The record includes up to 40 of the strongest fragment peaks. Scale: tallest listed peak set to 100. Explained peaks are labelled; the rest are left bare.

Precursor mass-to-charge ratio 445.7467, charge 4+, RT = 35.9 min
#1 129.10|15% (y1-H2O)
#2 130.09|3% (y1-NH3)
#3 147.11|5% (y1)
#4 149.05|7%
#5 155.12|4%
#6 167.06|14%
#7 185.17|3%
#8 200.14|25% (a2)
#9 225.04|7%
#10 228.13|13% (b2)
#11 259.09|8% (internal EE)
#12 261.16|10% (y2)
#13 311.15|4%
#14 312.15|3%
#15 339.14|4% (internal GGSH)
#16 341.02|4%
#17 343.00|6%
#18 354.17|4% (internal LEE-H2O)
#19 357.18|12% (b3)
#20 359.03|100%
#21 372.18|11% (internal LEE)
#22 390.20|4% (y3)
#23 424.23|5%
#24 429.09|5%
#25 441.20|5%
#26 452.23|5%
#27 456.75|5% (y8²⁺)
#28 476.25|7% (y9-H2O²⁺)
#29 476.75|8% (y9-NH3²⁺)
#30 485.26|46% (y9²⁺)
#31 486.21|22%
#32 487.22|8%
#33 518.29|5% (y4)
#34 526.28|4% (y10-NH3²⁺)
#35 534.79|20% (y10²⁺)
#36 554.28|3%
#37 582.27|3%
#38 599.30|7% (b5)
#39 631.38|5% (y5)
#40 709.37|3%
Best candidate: [+57.0215]-GLEELLVGGSHLKENK (prob. 0.70)
Neutral mass: 1778.958 Da

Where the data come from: This sample is of Sus scrofa domesticus origin. Sample details: material: decellularized heart extracellular matrix hydrogel. Proteolysis: trypsin. Mass spectrometer Q Exactive HF, fragmentation HCD.